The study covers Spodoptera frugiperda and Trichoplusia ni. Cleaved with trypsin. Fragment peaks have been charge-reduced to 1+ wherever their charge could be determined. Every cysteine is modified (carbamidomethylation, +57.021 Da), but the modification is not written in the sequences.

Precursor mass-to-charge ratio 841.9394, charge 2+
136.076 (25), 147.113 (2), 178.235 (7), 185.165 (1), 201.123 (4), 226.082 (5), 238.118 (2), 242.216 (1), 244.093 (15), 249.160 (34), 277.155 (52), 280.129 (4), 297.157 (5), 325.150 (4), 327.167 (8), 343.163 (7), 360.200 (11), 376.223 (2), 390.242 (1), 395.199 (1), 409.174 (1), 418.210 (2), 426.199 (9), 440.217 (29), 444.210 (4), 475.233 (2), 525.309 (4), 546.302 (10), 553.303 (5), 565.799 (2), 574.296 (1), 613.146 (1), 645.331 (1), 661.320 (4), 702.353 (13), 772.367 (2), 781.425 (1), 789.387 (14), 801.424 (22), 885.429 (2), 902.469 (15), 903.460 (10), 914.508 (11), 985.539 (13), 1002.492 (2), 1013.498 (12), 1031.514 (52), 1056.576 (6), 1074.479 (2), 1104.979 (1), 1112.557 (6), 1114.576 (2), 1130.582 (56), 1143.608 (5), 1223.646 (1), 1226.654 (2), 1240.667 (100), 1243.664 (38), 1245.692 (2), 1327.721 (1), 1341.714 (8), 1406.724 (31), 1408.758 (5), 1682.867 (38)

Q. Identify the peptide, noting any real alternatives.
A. YLYLVELQDRNEK
Posterior probability: 99%

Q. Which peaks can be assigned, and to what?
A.
147.11: y1
546.30: y4
661.32: y5
789.39: y6
395.20: y6^2
902.47: y7
1031.51: y8
1130.58: y9
565.80: y9^2
1243.66: y10
1406.72: y11
277.16: b2
440.22: b3
553.30: b4
772.37: y6-17
1013.50: y8-18
1226.65: y10-17
249.16: a2
525.31: a4
1682.87: precursor
244.09: internal QD
376.22: internal YLV
390.24: internal LYL
136.08: Y immonium

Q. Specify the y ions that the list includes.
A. y1, y4, y5, y6, y7, y8, y9, y10 and y11.

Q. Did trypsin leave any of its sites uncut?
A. The chain stayed uncut after R10, which makes 1.

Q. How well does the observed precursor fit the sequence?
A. Error in ppm: -2.0 (calculated m/z 841.9410).